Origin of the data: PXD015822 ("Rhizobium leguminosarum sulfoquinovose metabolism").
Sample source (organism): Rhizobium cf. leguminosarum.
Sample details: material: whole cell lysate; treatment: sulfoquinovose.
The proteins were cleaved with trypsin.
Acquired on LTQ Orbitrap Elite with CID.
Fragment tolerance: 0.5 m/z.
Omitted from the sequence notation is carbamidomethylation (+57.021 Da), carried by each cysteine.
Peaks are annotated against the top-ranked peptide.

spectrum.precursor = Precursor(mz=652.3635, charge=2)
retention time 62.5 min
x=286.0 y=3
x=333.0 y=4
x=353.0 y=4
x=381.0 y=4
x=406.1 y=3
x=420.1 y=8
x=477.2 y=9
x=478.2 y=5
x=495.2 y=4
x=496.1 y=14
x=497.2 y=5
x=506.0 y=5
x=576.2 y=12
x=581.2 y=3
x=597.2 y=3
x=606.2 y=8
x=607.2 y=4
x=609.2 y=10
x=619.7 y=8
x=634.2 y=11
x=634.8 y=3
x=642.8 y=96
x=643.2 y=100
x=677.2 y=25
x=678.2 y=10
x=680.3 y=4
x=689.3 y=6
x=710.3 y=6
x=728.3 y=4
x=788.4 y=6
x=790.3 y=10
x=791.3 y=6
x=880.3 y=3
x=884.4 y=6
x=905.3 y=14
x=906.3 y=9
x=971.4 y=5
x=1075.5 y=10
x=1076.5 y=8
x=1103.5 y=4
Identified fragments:
prec-H2O 2+: 643.2
y6: 576.2
y4: 420.1
b7-H2O: 710.3
y8: 788.4
y7: 689.3
b10: 971.4
y3: 333.0
y11: 1103.5
b7: 728.3
b6-H2O: 597.2
ID: TVSDIVLGVSSAR (confidence 99%)
Modifications: none
Calculated mass: 1302.7143 Da
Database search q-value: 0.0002
Order not fixed by the main ion series: T1-V2, S3-I5, G8-V9, S11-R13